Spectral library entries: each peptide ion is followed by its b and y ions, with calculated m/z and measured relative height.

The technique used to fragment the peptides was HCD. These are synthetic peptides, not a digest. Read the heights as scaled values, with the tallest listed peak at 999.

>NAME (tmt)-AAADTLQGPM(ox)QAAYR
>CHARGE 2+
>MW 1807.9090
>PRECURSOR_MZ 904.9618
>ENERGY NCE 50
m/z, Relative intensity, assignment
175.12, 480, y1
301.21, 639, b1
338.18, 90, y2
372.24, 430, b2
409.22, 70, y3
443.28, 220, b3
480.26, 90, y4
558.31, 999, b4
608.32, 60, y5
659.36, 410, b5
719.34, 20, y13++
772.44, 100, b6
900.50, 50, b7
957.52, 40, b8

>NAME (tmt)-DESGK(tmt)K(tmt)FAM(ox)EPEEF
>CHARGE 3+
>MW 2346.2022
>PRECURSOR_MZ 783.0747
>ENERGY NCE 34
m/z, Relative intensity, assignment
166.09, 828, y1
295.13, 146, y2
345.20, 804, b1
424.17, 73, y3
474.24, 292, b2
488.28, 171, b5++
521.22, 999, y4
561.27, 146, b3
618.29, 73, b4
666.91, 292, b6++
740.44, 731, b7++
775.96, 804, b8++
849.48, 171, b9++
914.00, 195, b10++
975.55, 73, b5

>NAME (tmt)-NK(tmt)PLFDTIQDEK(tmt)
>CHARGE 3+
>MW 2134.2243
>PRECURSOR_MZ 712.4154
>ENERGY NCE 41
m/z, Relative intensity, assignment
344.21, 190, b1
351.24, 240, b2++
376.28, 330, y1
399.77, 60, b3++
456.31, 210, b4++
505.32, 480, y2
529.84, 110, b5++
587.36, 999, b6++
620.35, 300, y3
637.88, 160, b7++
694.42, 30, b8++
701.47, 150, b2
748.40, 260, y4
798.52, 20, b3
815.96, 30, b10++
861.49, 80, y5
911.61, 40, b4
962.54, 90, y6
1058.68, 20, b5
1077.56, 60, y7
1173.70, 110, b6
1224.63, 30, y8
1274.75, 20, b7
1434.77, 50, y10

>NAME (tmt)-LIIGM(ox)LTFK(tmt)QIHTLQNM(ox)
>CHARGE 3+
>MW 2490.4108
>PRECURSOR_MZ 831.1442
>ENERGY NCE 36
m/z, Relative intensity, assignment
166.05, 237, y1
280.10, 552, y2
343.25, 736, b1
408.15, 184, y3
456.34, 657, b2
521.24, 118, y4
569.42, 329, b3
622.29, 92, y5
626.44, 289, b4
746.47, 447, b9++
752.91, 79, y10++
759.35, 210, y6
773.48, 302, b5
810.50, 999, b10++
867.04, 762, b11++
872.43, 53, y7
886.56, 92, b6
935.57, 394, b12++
986.10, 145, b13++
987.61, 145, b7
1042.64, 66, b14++
1106.67, 92, b15++
1504.81, 79, y10

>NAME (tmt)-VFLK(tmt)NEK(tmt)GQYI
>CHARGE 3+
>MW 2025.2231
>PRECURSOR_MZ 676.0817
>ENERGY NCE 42
m/z, Relative intensity, assignment
132.10, 50, y1
295.17, 120, y2
329.24, 999, b1
473.83, 120, b4++
476.31, 629, b2
530.85, 90, b5++
589.39, 320, b3
595.37, 220, b6++
719.43, 70, y8++
775.97, 90, y9++
837.50, 220, y5
849.50, 190, y10++
946.65, 40, b4
966.55, 90, y6
1060.69, 50, b5
1080.59, 190, y7
1189.73, 50, b6

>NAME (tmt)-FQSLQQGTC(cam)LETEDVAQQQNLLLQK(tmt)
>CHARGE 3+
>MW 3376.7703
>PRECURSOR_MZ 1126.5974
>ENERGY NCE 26
m/z, Relative intensity, assignment
376.28, 969, y1
504.33, 999, y2
592.33, 100, b3
617.42, 999, y3
671.41, 70, y9++
705.41, 370, b4
706.92, 100, y10++
730.50, 759, y4
833.47, 519, b5
843.59, 240, y5
957.63, 420, y6
961.53, 470, b6
1018.55, 100, b7
1085.69, 500, y7
1119.60, 230, b8
1213.75, 320, y8
1279.63, 120, b9
1341.81, 210, y9
1392.71, 170, b10
1412.84, 340, y10
1521.76, 170, b11